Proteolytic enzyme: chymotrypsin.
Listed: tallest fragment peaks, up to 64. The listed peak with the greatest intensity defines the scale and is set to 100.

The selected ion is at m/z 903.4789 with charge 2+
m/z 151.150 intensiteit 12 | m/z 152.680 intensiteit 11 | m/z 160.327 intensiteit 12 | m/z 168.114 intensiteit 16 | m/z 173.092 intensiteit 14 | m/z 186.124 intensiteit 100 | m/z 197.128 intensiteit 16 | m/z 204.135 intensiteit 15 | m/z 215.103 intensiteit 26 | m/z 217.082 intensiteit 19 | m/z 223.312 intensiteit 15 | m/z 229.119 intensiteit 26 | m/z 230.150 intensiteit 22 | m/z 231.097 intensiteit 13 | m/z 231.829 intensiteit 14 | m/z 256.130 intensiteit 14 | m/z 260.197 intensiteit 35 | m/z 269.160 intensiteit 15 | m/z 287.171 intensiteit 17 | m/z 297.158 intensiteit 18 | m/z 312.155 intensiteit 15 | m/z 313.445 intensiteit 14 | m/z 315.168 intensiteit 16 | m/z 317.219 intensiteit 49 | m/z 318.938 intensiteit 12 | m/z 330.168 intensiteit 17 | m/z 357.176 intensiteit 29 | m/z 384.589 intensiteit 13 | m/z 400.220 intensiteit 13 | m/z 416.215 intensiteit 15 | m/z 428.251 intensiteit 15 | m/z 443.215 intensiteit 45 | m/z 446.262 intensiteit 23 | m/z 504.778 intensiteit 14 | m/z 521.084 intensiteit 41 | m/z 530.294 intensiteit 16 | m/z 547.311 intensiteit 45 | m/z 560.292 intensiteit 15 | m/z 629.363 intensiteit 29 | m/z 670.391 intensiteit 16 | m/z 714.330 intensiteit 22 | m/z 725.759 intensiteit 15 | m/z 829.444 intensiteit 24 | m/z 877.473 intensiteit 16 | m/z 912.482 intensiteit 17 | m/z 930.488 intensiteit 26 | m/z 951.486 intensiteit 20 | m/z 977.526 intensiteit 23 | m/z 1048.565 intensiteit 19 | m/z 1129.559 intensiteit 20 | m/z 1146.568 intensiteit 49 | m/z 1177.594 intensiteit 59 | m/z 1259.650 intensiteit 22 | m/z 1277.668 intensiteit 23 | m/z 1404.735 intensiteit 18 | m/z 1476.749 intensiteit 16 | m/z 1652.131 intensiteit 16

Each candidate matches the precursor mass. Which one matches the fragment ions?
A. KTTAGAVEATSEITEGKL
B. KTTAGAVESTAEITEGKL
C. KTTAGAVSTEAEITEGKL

A = KTTAGAVEATSEITEGKL.

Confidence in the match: very high, 99%
Fragment assignments: 1177.594 y11, 1146.568 b12, 317.219 y3, 547.311 y5, 260.197 y2, 357.176 internal-GAVE, 629.363 b7, 930.488 b10, 829.444 b9, 446.262 y4, 977.526 y9, 1259.650 b13, 230.150 b2, 1404.735 y14, 297.158 internal-EGK-H2O, 912.482 b10-H2O, 330.168 internal-SEI, 530.294 b6, 315.168 internal-EGK, 312.155 internal-SEI-H2O, 428.251 y4-H2O, 416.215 internal-TEGK